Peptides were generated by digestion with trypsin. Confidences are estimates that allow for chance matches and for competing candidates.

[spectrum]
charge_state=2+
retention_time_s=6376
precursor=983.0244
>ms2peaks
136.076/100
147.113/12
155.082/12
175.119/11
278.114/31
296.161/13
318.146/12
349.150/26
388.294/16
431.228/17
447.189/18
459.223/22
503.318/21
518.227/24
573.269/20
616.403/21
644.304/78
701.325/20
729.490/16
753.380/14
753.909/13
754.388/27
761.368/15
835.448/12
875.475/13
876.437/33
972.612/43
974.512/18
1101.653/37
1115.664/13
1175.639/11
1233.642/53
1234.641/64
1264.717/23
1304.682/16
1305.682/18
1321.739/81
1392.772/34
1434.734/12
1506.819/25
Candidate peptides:
1. [-17.0265]-QIAYNAGYEGSVIIDKLK, probability 99%
Formula: C90H141N21O28 | Theoretical neutral mass: 1964.0255 Da | Matched intensity: 66% | Observed mass: 1964.034 Da
Peaks accounted for: 147.113 = y1, 388.294 = y3, 503.318 = y4, 616.403 = y5, 729.490 = y6, 972.612 = y9, 1101.653 = y10, 1264.717 = y11, 1321.739 = y12, 1392.772 = y13, 1506.819 = y14, 753.909 = y14²⁺, 835.448 = y15²⁺, 296.161 = b3, 459.223 = b4, 573.269 = b5, 644.304 = b6, 701.325 = b7, 431.228 = a4, 974.512 = p-NH3²⁺, 278.114 = internal YN, 349.150 = internal AYN, 136.076 = Y immonium